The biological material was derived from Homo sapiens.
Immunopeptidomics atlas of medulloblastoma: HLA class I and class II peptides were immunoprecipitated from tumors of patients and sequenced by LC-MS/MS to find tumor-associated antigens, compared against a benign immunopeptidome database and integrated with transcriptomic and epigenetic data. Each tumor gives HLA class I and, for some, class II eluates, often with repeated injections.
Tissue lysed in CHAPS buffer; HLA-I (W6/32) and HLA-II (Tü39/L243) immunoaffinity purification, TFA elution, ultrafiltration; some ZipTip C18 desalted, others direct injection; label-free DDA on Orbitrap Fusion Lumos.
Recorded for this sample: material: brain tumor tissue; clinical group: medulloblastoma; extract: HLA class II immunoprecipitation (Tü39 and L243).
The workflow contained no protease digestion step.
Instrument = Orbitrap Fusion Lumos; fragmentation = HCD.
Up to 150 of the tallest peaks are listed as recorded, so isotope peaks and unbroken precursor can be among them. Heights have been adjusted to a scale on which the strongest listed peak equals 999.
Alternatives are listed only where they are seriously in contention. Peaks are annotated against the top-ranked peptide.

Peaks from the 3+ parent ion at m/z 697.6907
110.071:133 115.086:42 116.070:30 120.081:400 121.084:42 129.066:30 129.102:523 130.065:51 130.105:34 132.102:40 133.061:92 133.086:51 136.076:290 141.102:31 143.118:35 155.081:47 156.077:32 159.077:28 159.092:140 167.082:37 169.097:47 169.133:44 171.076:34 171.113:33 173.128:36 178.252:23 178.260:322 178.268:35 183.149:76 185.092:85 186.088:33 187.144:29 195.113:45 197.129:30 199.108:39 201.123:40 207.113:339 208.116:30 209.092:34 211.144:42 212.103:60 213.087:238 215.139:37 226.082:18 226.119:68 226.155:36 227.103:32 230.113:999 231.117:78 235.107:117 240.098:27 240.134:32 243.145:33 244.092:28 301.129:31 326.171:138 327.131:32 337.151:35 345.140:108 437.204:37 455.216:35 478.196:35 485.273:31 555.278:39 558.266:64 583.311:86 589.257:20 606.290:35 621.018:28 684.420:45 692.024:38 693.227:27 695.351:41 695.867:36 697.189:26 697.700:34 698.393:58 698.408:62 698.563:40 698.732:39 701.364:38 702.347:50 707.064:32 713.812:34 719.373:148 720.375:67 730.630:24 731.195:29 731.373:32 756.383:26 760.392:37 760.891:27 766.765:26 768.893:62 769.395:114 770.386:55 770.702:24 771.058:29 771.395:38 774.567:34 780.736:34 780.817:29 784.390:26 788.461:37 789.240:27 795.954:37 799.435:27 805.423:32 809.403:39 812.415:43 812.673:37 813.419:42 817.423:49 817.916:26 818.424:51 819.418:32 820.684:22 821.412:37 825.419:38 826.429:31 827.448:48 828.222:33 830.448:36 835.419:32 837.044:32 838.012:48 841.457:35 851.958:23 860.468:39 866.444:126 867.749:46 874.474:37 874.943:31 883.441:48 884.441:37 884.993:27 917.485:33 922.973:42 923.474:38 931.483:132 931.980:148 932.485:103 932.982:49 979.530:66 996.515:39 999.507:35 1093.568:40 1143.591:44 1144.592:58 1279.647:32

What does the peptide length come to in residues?
A total of 17 residues.

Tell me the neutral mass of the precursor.
The value is 2090.050 Da, the product of (m/z − 1.00728) and 3.

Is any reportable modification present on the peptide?
No modifications to list.

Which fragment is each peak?
133.061 -> y1+, 230.113 -> y2+, 345.140 -> y3+, 555.278 -> y5+, 812.415 -> y7+, 235.107 -> b2+, 478.196 -> b4+, 606.290 -> b5+, 719.373 -> b6+, 866.444 -> b7+, 979.530 -> b8+, 1093.568 -> b9+, 1279.647 -> b10+, 768.893 -> b12++, 817.423 -> b13++, 931.483 -> b15++, 212.103 -> y2-H2O+, 213.087 -> y2-NH3+, 327.131 -> y3-H2O+, 589.257 -> b5-NH3+, 701.364 -> b6-H2O+, 702.347 -> b6-NH3+, 695.867 -> b11-NH3++, 922.973 -> b15-NH3++, 207.113 -> a2+, 183.149 -> internal PL-CO, 199.108 -> internal EP-CO, 209.092 -> internal EP-H2O, 211.144 -> internal PL, 226.082 -> internal EN-H2O, 227.103 -> internal EP, 243.145 -> internal NK, 244.092 -> internal EN, 301.129 -> internal NW, 326.171 -> internal PLD, 455.216 -> internal EPLD, 485.273 -> internal ENKI, 558.266 -> internal NWKE, 120.081 -> Imm-F, 159.092 -> Imm-W, 121.084 -> Imm-F iso1, 208.116 -> a2+ iso1, 231.117 -> y2+ iso1, 720.375 -> b6+ iso1, 769.395 -> b12++ iso1, 813.419 -> y7+ iso1, 923.474 -> b15-NH3++ iso1, 931.980 -> b15++ iso1, 932.485 -> b15++ iso2, 932.982 -> b15++ iso3

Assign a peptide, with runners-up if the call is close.
SFENKIFLNWKEPLDPN
ID confidence: 99%

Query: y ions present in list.
y1, y2, y3, y5 and y7.